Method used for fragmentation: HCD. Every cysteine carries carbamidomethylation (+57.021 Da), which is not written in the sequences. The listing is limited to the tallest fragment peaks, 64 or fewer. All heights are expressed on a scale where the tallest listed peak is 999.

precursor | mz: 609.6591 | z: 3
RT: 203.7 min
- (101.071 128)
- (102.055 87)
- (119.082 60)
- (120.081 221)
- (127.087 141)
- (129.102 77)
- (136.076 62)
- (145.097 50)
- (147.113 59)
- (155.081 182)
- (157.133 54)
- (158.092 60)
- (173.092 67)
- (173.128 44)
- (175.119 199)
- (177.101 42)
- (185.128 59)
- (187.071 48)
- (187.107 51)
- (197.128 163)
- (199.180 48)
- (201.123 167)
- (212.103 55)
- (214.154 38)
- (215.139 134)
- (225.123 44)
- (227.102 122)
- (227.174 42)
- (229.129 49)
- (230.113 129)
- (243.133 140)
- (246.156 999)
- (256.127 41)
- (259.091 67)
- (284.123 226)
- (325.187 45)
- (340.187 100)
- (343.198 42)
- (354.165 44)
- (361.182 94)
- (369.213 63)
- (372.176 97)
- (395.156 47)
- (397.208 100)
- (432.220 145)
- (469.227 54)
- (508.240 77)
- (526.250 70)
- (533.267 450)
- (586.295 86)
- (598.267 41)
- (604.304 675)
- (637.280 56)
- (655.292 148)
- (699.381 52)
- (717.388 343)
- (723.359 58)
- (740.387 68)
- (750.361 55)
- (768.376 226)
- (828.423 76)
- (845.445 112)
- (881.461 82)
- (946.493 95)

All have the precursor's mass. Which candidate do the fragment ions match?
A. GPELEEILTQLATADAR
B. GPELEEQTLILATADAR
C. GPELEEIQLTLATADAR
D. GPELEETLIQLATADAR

Answer: A
Matched fragment ions of the b and y series: 16 for A, 12 for B, 13 for C and 13 for D.

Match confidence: 0.99
Peak labels: 101.071 imm Q, 102.055 imm E, 127.087 a2, 145.097 int(AT-CO), 155.081 b2, 157.133 int(LA-CO), 158.092 y1-NH3, 173.092 int(AT), 175.119 y1, 185.128 int(LA), 187.071 int(AD), 197.128 int(LT-H2O), 199.180 int(IL-CO), 212.103 int(TQ-H2O), 215.139 int(LT), 225.123 int(EL-H2O), 227.102 int(PE), 227.174 int(IL), 229.129 y2-NH3, 230.113 int(TQ), 243.133 int(EL), 246.156 y2, 256.127 a3, 259.091 int(EE), 284.123 b3, 325.187 int(LTQ-H2O), 340.187 int(PEL), 343.198 int(LTQ), 354.165 int(ELE-H2O), 361.182 y3, 369.213 a4, 372.176 int(ELE), 397.208 b4, 432.220 y4, 469.227 int(PELE), 508.240 b5-H2O, 526.250 b5, 533.267 y5, 586.295 y6-H2O, 598.267 int(PELEE), 604.304 y6, 637.280 b6-H2O, 655.292 b6, 699.381 y7-H2O, 717.388 y7, 750.361 b7-H2O, 768.376 b7, 828.423 y8-NH3, 845.445 y8, 881.461 b8, 946.493 y9